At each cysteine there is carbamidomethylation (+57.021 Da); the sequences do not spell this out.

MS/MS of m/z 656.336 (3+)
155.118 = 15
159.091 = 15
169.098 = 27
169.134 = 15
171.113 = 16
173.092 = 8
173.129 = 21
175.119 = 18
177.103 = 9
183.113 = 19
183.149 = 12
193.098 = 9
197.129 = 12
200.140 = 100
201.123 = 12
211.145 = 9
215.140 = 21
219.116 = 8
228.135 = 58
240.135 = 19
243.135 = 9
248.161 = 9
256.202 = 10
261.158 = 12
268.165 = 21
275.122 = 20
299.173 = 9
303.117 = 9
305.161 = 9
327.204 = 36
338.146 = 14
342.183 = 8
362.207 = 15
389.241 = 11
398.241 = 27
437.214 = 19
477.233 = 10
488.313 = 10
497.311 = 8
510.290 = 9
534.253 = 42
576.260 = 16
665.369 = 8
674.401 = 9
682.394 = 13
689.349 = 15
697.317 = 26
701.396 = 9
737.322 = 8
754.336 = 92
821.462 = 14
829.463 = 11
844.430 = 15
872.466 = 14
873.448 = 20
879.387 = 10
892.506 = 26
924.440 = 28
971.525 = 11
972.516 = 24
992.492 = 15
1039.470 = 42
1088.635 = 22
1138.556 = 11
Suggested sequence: NIVAVGAGFVDGLGYGDNTK
Reliability: secure
Modified residues: none
Calculated monoisotopic mass: 1965.9796 Da
Share of listed intensity explained: 48%
Labelled peaks: internal-VA 171.113; y3-NH3^2 173.092; a2 200.140; b2 228.135; y2 248.161; internal-AVGA 299.173; b3 327.204; y3 362.207; b4 398.241; y4 477.233; b5 497.311; y5 534.253; b8-NH3 665.369; b8 682.394; y6 697.317; y7-NH3 737.322; y7 754.336; b9 829.463; y9 924.440; y10 1039.470; y11 1138.556

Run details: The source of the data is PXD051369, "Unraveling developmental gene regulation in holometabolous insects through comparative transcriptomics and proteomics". The sample is from Bombyx mori. Experimental condition: material: whole animal; time: pupa, day 3 post-pupation; stage: pupa. Proteins were cut into peptides with trypsin. Instrument and fragmentation method: Orbitrap Exploris 480, HCD.